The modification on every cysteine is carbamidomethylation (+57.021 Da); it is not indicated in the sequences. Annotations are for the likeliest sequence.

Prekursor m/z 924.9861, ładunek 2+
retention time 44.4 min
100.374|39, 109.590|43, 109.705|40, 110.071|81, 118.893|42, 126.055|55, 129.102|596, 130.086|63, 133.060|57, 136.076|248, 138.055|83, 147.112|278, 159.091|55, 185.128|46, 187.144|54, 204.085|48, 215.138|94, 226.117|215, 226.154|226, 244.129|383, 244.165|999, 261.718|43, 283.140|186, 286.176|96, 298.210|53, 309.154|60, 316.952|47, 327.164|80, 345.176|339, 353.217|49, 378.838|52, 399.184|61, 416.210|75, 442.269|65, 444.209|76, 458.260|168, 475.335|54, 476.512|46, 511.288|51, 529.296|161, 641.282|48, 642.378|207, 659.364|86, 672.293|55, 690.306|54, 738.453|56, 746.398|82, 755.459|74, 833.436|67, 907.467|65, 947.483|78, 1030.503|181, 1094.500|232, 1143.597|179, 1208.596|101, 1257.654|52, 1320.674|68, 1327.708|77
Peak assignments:
147.112	y1+ +K
244.165	y2+ +P
659.364	y7+
746.398	y8+ +S
833.436	y9+ +S
947.483	y10+ +N
1094.500	y11+ +M(ox)
1320.674	y13+ +LI
244.129	b2+ +DK
345.176	b3+ +T
458.260	b4+ +I
529.296	b5+ +A
642.378	b6+ +L
755.459	b7+ +I
129.102	y1-H2O+
130.086	y1-NH3+
226.154	y2-H2O+
1143.597	y12-CH4SO+
1327.708	y14-CH4SO+
226.117	b2-H2O+
327.164	b3-H2O+
511.288	b5-H2O+
185.128	int(IA)
187.144	int(TI-CO)
215.138	int(TI)
286.176	int(TIA)
298.210	int(IAL)
Candidate: DKTIALIM(ox)NSSGSTGLPK - 99%
Mods: oxidation on M8 | Elemental formula: C78H137N21O28S | Monoisotopic mass: 1847.9663 Da | Matched intensity: 70% | Neutral mass: 1847.958 Da

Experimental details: Digestion of the proteins employed trypsin. The instrument was Q Exactive, and the fragmentation method was HCD.